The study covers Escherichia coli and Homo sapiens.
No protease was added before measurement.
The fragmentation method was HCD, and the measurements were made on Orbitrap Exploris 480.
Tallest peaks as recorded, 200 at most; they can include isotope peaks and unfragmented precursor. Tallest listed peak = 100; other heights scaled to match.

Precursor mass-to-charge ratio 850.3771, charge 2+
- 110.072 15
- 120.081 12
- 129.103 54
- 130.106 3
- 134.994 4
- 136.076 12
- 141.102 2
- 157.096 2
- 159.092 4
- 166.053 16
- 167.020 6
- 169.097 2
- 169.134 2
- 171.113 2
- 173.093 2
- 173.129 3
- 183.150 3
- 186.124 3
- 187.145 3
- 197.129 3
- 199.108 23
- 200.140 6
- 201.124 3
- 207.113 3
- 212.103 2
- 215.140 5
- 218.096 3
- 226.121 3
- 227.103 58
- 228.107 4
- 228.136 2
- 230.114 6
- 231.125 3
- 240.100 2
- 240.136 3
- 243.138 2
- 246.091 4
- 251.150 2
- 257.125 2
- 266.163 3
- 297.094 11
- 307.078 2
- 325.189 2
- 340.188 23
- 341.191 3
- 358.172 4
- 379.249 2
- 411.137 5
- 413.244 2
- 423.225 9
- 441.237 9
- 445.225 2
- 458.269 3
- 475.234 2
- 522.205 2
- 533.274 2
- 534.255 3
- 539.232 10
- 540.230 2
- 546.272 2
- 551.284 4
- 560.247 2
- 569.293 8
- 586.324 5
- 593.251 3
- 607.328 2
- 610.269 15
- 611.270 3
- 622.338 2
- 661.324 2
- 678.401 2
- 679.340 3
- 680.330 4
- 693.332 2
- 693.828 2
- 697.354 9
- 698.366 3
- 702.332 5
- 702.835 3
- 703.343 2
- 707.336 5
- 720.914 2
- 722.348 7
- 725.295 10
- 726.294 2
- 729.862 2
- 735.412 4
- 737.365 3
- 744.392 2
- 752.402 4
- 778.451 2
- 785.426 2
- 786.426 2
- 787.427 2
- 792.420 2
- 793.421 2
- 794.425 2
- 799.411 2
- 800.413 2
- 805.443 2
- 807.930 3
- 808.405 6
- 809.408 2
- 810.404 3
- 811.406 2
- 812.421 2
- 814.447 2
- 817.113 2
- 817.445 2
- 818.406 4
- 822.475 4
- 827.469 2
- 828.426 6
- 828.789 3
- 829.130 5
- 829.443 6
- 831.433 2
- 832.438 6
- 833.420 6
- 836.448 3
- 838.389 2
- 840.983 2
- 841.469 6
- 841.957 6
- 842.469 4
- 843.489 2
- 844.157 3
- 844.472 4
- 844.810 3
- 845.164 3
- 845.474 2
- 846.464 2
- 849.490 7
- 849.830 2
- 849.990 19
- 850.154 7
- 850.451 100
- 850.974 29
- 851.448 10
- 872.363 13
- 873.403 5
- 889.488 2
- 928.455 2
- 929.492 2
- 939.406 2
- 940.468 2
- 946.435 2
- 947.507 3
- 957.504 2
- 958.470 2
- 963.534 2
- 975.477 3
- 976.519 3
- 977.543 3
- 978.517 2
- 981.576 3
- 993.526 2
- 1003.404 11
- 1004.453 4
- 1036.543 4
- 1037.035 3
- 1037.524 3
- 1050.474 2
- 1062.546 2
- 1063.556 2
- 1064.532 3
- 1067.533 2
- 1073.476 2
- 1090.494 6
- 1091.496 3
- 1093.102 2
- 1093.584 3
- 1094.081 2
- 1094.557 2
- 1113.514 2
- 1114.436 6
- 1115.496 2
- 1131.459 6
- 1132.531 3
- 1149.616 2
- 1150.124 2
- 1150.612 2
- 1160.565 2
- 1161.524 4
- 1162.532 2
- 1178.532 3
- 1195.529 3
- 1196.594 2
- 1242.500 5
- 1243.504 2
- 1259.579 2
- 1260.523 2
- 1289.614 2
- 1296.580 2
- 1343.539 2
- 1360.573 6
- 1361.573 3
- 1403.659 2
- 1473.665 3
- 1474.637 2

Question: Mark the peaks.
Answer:
  166.053 y1
  297.094 y2
  411.137 y3
  539.232 y4
  610.269 y5
  725.295 y6
  872.363 y7
  1003.404 y8
  1131.459 y9
  1360.573 y11
  1473.665 y12
  227.103 b2
  340.188 b3
  441.237 b4
  569.293 b5
  697.354 b6
  1090.494 b9
  1161.524 b10
  1289.614 b11
  1403.659 b12
  702.332 b12²⁺
  475.234 y4-CH4SO
  522.205 y4-NH3
  546.272 y5-CH4SO
  939.406 y8-CH4SO
  1114.436 y9-NH3
  1195.529 y10-CH4SO
  1242.500 y10-NH3
  1296.580 y11-CH4SO
  1343.539 y11-NH3
  423.225 b4-H2O
  551.284 b5-H2O
  679.340 b6-H2O
  680.330 b6-NH3
  693.332 b12-H2O²⁺
  693.828 b12-NH3²⁺
  199.108 a2
  187.145 int LT-CO
  197.129 int LT-H2O
  200.140 int AK
  212.103 int TQ-H2O
  215.140 int LT
  218.096 int NM-CO
  230.114 int TQ
  246.091 int NM
  257.125 int QQ
  358.172 int TQQ
  445.225 int AKNM
  120.081 immonium F
  228.107 b2 13C
  341.191 b3 13C
  540.230 y4 13C
  611.270 y5 13C
  702.835 b12²⁺ 13C
  703.343 b12²⁺ 13C2
  726.294 y6 13C
  1091.496 b9 13C
  1162.532 b10 13C
  1243.504 y10-NH3 13C
  1361.573 y11 13C

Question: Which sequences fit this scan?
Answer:
- PELTQQMFDAKNMM[Oxidation], secure

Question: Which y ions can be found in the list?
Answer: y1, y2, y3, y4, y5, y6, y7, y8, y9, y11 and y12.

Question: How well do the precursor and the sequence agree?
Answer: -1.1 ppm, based on a calculated m/z of 850.3781.

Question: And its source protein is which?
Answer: Tubulin beta-3 chain (TUBB3, Q13509, Homo sapiens), residues 287 to 300 (other genes whose proteins hold it: 2).